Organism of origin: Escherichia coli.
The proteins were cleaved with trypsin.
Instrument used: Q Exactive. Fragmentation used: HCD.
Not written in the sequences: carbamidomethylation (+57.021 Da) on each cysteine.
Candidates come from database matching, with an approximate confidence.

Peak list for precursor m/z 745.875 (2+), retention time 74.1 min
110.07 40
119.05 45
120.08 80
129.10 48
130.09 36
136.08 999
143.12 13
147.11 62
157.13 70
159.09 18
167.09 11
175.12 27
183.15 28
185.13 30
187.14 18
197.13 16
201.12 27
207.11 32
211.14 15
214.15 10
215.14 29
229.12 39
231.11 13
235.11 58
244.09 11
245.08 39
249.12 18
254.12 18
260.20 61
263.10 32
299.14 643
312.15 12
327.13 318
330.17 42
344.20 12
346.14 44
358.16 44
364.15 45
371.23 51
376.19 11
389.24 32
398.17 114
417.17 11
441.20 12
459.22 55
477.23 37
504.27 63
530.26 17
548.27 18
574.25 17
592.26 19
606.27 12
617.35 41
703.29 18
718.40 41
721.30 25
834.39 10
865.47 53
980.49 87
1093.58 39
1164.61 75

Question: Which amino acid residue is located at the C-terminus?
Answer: The residue is lysine (K).

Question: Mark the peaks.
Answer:
m/z 120.08: Imm-F
m/z 129.10: y1-H2O
m/z 130.09: y1-NH3
m/z 136.08: Imm-Y
m/z 147.11: y1
m/z 157.13: internal AI-CO
m/z 185.13: internal AI
m/z 187.14: internal TL-CO
m/z 197.13: internal TL-H2O
m/z 201.12: internal ID-CO
m/z 207.11: internal YA-CO
m/z 215.14: internal TL
m/z 229.12: internal ID
m/z 231.11: internal FT-H2O
m/z 235.11: internal YA
m/z 245.08: internal DE
m/z 249.12: internal FT
m/z 260.20: y2
m/z 263.10: internal DF
m/z 299.14: a2
m/z 312.15: internal TLD-H2O
m/z 327.13: b2
m/z 330.17: internal TLD
m/z 346.14: internal DFT-H2O
m/z 358.16: internal LDE
m/z 364.15: internal DFT
m/z 371.23: y3-H2O
m/z 376.19: internal IDF
m/z 389.24: y3
m/z 398.17: b3
m/z 477.23: internal IDFT
m/z 504.27: y4
m/z 617.35: y5
m/z 718.40: y6
m/z 865.47: y7
m/z 980.49: y8
m/z 1093.58: y9
m/z 1164.61: y10

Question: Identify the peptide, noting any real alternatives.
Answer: YYAIDFTLDEIK (99%)

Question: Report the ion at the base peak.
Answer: m/z 136.08 is assigned as Imm-Y, that is, the immonium ion of tyrosine.